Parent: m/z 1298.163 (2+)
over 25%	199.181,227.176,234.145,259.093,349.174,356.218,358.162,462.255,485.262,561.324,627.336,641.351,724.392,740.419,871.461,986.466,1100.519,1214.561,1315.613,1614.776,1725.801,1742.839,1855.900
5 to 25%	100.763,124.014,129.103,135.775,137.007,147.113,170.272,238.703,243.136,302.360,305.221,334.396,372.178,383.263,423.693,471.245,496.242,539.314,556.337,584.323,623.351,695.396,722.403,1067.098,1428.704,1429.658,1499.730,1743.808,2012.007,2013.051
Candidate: LLEEVGVIQDALTNNDFYVIDSK
Assignment confidence: secure
Mods: none | Molecular formula: C116H183N27O40 | Calculated mass: 2594.3116 Da | Matched intensity: 83% | Backbone bonds with an ion: 21 of 22 | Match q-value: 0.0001 | Protein: Uncharacterized ABC transporter ATP-binding protein YfmM (yfmM, O34512) | Protein positions: 119-141 | Organism: Bacillus subtilis | Precursor neutral mass: 2594.311 Da
Annotated peaks: 129.103 -> y1-H2O, 147.113 -> y1, 199.181 -> a2, 227.176 -> b2, 234.145 -> y2, 243.136 -> internal-LE, 259.093 -> internal-EE, 349.174 -> y3, 356.218 -> b3, 358.162 -> internal-EEV, 372.178 -> internal-LEE, 462.255 -> y4, 471.245 -> internal-LEEV, 485.262 -> b4, 556.337 -> a5, 561.324 -> y5, 584.323 -> b5, 623.351 -> b6-H2O, 641.351 -> b6, 722.403 -> b7-H2O, 724.392 -> y6, 740.419 -> b7, 871.461 -> y7, 986.466 -> y8, 1100.519 -> y9, 1214.561 -> y10, 1315.613 -> y11, 1428.704 -> y12, 1499.730 -> y13, 1614.776 -> y14, 1725.801 -> y15-NH3, 1742.839 -> y15, 1855.900 -> y16, 2012.007 -> y18

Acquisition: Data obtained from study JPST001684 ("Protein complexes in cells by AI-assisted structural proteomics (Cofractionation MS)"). Organism(s): Bacillus subtilis subsp. subtilis str. 168. Sample details: strain: 168. The protease here was trypsin. Instrument = Q Exactive.